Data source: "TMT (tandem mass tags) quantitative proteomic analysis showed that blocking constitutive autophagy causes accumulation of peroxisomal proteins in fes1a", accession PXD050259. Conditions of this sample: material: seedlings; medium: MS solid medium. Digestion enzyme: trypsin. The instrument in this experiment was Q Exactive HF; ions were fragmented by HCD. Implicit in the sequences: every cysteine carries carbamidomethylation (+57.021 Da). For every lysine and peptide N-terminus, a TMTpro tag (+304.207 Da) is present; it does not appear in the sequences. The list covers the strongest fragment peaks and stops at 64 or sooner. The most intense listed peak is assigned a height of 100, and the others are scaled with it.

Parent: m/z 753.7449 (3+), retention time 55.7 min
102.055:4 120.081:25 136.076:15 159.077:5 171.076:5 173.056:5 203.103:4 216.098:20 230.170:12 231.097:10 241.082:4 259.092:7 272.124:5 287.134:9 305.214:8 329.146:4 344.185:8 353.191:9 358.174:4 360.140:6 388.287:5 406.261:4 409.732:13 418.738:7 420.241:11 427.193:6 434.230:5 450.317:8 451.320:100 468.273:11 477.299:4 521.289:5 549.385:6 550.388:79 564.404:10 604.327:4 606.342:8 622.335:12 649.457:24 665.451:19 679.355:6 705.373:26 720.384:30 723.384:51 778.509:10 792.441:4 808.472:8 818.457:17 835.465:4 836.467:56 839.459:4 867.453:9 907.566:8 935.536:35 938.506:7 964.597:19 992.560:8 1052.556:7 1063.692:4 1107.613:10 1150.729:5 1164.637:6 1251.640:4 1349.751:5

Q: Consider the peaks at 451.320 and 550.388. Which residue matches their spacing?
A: It works out to 99.068, which fits valine (V) (residue mass 99.068).

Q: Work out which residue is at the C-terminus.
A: K, lysine.

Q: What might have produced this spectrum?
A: DTTTIVGDGSTEEVVK
Probability correct: 99%
Close rivals: none close

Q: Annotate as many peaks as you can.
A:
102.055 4 imm E
120.081 25 unassigned
136.076 15 unassigned
159.077 5 unassigned
171.076 5 unassigned
173.056 5 int. GD
203.103 4 int. TT
216.098 20 unassigned
230.170 12 unassigned
231.097 10 int. TE
241.082 4 int. EE-H2O
259.092 7 int. EE
272.124 5 int. VGD
287.134 9 unassigned
305.214 8 whole tag
329.146 4 int. VGDG
344.185 8 unassigned
353.191 9 unassigned
358.174 4 unassigned
360.140 6 int. TEE
388.287 5 unassigned
406.261 4 unassigned
409.732 13 unassigned
418.738 7 unassigned
420.241 11 b1
427.193 6 unassigned
434.230 5 unassigned
450.317 8 unassigned
451.320 100 y1
468.273 11 unassigned
477.299 4 unassigned
521.289 5 b2
549.385 6 unassigned
550.388 79 y2
564.404 10 unassigned
604.327 4 b3-H2O
606.342 8 unassigned
622.335 12 b3
649.457 24 y3
665.451 19 unassigned
679.355 6 unassigned
705.373 26 b4-H2O
720.384 30 unassigned
723.384 51 b4
778.509 10 unassigned
792.441 4 unassigned
808.472 8 a5
818.457 17 b5-H2O
835.465 4 unassigned
836.467 56 b5
839.459 4 unassigned
867.453 9 unassigned
907.566 8 unassigned
935.536 35 b6
938.506 7 unassigned
964.597 19 unassigned
992.560 8 b7
1052.556 7 unassigned
1063.692 4 unassigned
1107.613 10 unassigned
1150.729 5 unassigned
1164.637 6 unassigned
1251.640 4 b10
1349.751 5 unassigned

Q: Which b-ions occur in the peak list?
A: b1, b2, b3, b4, b5, b6, b7 and b10.

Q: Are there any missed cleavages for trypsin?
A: The peptide contains none.